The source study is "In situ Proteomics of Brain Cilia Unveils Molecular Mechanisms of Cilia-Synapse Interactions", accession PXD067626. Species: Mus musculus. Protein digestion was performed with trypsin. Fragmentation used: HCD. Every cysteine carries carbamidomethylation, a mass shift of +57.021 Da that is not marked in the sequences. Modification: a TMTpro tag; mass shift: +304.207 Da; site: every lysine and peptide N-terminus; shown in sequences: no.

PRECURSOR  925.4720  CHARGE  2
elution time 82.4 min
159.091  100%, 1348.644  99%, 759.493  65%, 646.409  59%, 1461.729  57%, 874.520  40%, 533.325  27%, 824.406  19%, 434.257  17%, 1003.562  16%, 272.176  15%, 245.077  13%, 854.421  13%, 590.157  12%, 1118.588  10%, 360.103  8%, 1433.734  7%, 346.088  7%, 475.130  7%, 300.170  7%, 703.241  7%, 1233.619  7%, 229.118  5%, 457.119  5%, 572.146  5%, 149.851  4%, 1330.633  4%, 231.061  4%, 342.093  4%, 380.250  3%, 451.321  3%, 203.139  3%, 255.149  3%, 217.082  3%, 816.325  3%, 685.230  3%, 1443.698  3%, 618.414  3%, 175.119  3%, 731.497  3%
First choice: EVLLDEDDDLWIA, probability 0.99
Calculated mass: 1848.9318 Da | Error: -1.3 ppm | Backbone bonds with an ion: 11 of 12 | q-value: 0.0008 | From protein: Syntaxin-binding protein 1 (Stxbp1, O08599) | Protein positions: 278-290 | Observed mass: 1848.929 Da
Peaks accounted for:
159.091: immonium W
203.139: y2
217.082: internal DE-CO
229.118: internal LD
231.061: internal DD
245.077: internal DE
272.176: internal LW-CO
300.170: internal LW
342.093: internal DED-H2O
346.088: internal DDD
360.103: internal DED
434.257: b1
475.130: internal DEDD
533.325: b2
618.414: a3
646.409: b3
731.497: a4
759.493: b4
874.520: b5
1003.562: b6
1118.588: b7
1233.619: b8
1330.633: b9-H2O
1348.644: b9
1433.734: a10
1461.729: b10